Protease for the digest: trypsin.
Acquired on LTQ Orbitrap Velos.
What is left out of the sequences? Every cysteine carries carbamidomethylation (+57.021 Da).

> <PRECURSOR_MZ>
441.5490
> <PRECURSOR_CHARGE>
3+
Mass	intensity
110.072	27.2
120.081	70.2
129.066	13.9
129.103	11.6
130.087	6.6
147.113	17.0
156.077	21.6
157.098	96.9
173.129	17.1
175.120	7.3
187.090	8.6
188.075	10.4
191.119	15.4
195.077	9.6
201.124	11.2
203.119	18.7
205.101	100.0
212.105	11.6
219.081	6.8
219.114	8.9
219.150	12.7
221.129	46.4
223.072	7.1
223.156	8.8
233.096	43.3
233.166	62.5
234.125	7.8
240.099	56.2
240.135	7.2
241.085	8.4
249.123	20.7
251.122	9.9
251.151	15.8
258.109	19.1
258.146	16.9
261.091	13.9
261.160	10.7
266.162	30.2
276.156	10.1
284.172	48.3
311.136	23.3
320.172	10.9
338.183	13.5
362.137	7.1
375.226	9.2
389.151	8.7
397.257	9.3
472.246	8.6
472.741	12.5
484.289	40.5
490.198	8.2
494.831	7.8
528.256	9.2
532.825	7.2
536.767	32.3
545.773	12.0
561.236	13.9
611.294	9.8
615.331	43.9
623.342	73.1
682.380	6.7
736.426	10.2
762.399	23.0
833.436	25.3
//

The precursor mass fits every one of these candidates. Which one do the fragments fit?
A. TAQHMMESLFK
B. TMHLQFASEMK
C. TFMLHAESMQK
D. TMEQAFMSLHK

D, peptide TMEQAFMSLHK. Compare the matched b and y ions: 3 for A, 4 for B, 4 for C and 13 for D.

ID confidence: firm, 99%
Fragment matches: 147.113 = y1, 284.172 = y2, 397.257 = y3, 484.289 = y4, 615.331 = y5, 762.399 = y6, 833.436 = y7, 545.773 = y9 2+, 611.294 = y10 2+, 233.096 = b2, 362.137 = b3, 490.198 = b4, 561.236 = b5, 129.103 = y1-H2O, 130.087 = y1-NH3, 266.162 = y2-H2O, 472.246 = y8-H2O 2+, 472.741 = y8-NH3 2+, 536.767 = y9-H2O 2+, 205.101 = a2, 173.129 = int(SL-CO), 191.119 = int(AF-CO), 201.124 = int(SL), 219.081 = int(MS), 219.114 = int(AF), 223.156 = int(LH-CO), 240.099 = int(EQ-H2O), 251.151 = int(LH), 258.109 = int(EQ), 261.091 = int(ME), 320.172 = int(SLH-H2O), 338.183 = int(SLH), 389.151 = int(MEQ), 110.072 = imm(H), 120.081 = imm(F)